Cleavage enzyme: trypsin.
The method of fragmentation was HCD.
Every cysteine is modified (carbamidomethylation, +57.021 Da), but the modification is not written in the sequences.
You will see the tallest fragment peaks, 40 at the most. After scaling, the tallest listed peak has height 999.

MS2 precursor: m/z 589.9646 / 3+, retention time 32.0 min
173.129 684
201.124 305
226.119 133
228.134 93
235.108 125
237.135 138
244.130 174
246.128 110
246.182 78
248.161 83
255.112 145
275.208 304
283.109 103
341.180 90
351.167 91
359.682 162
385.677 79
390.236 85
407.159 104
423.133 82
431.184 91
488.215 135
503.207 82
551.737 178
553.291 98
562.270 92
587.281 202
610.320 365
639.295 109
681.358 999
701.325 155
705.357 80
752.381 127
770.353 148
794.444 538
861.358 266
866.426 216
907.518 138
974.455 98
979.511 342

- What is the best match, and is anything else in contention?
  NPFEVNCLIAGYDKK [probable, 95%]

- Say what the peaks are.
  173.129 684 none
201.124 305 none
226.119 133 none
228.134 93 none
235.108 125 none
237.135 138 none
244.130 174 int(DK)
246.128 110 none
246.182 78 none
248.161 83 none
255.112 145 none
275.208 304 y2
283.109 103 none
341.180 90 y6^2+
351.167 91 none
359.682 162 none
385.677 79 none
390.236 85 y3
407.159 104 int(AGYD)
423.133 82 none
431.184 91 none
488.215 135 b4
503.207 82 none
551.737 178 none
553.291 98 y4
562.270 92 none
587.281 202 b5
610.320 365 y5
639.295 109 none
681.358 999 y6
701.325 155 b6
705.357 80 y12^2+
752.381 127 none
770.353 148 none
794.444 538 y7
861.358 266 b7
866.426 216 none
907.518 138 y8
974.455 98 b8
979.511 342 none

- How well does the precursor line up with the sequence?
  Error +3.3 ppm vs. calculated m/z 589.9627.

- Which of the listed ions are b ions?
  b4, b5, b6, b7 and b8.